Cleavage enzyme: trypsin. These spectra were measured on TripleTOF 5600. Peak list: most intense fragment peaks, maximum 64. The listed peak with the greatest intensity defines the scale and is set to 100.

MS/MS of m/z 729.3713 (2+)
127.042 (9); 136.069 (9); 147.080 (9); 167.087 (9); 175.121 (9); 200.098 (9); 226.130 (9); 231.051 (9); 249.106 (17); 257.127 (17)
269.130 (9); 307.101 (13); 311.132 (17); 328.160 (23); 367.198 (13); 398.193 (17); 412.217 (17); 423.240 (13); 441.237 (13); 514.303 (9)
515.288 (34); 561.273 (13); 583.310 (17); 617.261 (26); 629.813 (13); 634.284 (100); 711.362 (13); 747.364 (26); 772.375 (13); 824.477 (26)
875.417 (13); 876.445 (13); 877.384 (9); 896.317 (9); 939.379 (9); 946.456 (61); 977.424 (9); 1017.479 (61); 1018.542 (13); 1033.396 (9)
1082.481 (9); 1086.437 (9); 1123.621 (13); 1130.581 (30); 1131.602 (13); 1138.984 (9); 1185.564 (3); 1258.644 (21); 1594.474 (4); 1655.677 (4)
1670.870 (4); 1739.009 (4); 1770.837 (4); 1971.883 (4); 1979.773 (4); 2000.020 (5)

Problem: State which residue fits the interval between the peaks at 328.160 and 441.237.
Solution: A gap of 113.077 fits leucine or isoleucine (L/I), residue mass 113.084.

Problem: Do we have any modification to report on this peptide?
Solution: Yes, this peptide has carbamidomethylation on C12.

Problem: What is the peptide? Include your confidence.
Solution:
1) AQQLAAQLPAMC[Carbamidomethyl]R, 99%

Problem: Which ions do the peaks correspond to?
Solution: 175.12 y1+ | 311.13 b3-NH3+ | 328.16 b3+ | 423.24 b4-H2O+ | 441.24 b4+ | 583.31 b6+ | 617.26 y5-NH3+ | 629.81 y11++ | 634.28 y5+ | 747.36 y6+ | 824.48 b8+ | 875.42 y7+ | 946.46 y8+ | 1017.48 y9+ | 1130.58 y10+ | 1258.64 y11+

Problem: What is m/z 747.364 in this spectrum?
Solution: You are looking at y6+ at m/z 747.364, which corresponds to the last 6 residues (LPAMCR), charge 1+.

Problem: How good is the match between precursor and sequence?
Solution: We calculate m/z 729.3712, so the error is +0.1 ppm.

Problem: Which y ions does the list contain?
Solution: y1, y5, y6, y7, y8, y9, y10 and y11.